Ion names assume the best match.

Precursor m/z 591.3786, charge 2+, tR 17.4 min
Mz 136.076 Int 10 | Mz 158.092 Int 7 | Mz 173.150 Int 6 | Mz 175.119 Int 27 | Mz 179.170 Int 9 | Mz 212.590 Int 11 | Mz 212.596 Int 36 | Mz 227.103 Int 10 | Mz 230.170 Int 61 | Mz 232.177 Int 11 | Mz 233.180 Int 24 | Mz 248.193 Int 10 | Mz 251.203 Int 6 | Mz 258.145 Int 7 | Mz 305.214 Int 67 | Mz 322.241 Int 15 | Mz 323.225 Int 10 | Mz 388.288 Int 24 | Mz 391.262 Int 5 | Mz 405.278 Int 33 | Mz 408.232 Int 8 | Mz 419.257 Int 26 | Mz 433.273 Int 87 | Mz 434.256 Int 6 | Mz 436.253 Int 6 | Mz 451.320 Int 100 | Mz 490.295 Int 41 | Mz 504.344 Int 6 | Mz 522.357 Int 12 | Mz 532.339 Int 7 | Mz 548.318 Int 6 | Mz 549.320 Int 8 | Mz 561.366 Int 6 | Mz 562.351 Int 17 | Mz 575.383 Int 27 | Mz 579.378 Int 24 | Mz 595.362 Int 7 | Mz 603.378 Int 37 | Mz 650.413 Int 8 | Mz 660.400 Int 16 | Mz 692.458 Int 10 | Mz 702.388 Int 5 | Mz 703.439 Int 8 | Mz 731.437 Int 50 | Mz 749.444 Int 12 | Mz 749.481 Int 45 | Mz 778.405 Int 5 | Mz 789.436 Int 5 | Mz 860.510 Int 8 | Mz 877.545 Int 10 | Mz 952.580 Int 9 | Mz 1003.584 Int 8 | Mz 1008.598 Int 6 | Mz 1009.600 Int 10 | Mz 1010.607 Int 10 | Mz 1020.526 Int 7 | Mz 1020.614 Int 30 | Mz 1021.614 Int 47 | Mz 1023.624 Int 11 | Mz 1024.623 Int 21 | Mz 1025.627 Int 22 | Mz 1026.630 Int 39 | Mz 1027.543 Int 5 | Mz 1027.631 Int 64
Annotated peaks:
ion	m/z
intact tag	305.214
a_2	405.278
b_2	433.273
y_1	451.320
b_3	490.295
y_2-H2O	504.344
y_2	522.357
y_3-H2O	561.366
y_3-NH3	562.351
a_4	575.383
y_3	579.378
b_4	603.378
b_5	660.400
y_4	692.458
a_6	703.439
b_6	731.437
y_5	749.481
ID: (tmtpro)-GAGLGAK(tmtpro) (highly likely)
PTMs: a TMTpro tag on the N-terminus and a TMTpro tag on K7; Share of listed intensity explained: 45%; Bond coverage: 5 of 6; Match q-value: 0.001; Species: Rattus norvegicus; Order taken from the database: G1-A2

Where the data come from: This sample is of Rattus norvegicus origin. Brain proteomes of two parental rat strains and 29 HXB/BXH recombinant inbred strains were profiled by TMT-based proteomics to map genetic regulation of protein expression. Runs are fractions of pooled TMT-labelled samples, so individual strains are mixed within each run. Sample conditions: material: whole brain. Enzyme used for proteolysis: trypsin. MS2 spectra: HCD, acquired on Orbitrap Fusion.